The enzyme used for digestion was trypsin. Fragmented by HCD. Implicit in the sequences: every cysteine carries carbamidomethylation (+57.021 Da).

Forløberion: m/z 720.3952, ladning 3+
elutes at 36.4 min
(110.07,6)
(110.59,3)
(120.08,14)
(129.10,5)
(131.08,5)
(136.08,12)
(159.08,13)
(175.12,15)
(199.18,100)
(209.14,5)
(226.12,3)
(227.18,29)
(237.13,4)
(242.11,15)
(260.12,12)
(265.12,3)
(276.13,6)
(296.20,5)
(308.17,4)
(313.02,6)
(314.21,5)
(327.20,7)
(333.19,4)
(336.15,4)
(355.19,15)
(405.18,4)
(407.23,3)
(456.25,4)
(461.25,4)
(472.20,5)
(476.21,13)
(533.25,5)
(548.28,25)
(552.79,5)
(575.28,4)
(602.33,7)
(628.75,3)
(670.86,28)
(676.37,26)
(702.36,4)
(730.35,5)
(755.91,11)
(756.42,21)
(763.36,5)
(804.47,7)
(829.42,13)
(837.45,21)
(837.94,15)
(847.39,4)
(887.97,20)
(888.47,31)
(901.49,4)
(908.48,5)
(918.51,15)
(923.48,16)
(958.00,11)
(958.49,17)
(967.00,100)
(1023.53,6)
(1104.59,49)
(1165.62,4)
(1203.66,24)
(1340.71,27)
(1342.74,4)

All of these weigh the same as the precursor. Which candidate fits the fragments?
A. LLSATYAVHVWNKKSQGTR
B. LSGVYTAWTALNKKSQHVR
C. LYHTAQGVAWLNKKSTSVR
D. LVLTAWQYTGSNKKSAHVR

Answer: A, LLSATYAVHVWNKKSQGTR. The number of matched b and y ions is 21 for A, 2 for B, 2 for C and 2 for D.

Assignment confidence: secure
Assignments: 175.12 (y1) | 333.19 (y3) | 461.25 (y4) | 548.28 (y5) | 676.37 (y6) | 804.47 (y7) | 918.51 (y8) | 1104.59 (y9) | 552.79 (y9^2) | 1203.66 (y10) | 602.33 (y10^2) | 1340.71 (y11) | 670.86 (y11^2) | 755.91 (y13^2) | 837.45 (y14^2) | 887.97 (y15^2) | 923.48 (y16^2) | 967.00 (y17^2) | 1023.53 (y18^2) | 227.18 (b2) | 314.21 (b3) | 901.49 (y8-NH3) | 958.00 (y17-H2O^2) | 958.49 (y17-NH3^2) | 296.20 (b3-H2O) | 199.18 (a2) | 131.08 (int(SA-CO)) | 159.08 (int(SA)) | 209.14 (int(VH-CO)) | 237.13 (int(VH)) | 242.11 (int(SAT-H2O)) | 260.12 (int(SAT)) | 265.12 (int(TY)) | 308.17 (int(AVH)) | 336.15 (int(ATY)) | 110.07 (imm. H) | 136.08 (imm. Y) | 888.47 (y15^2 13C)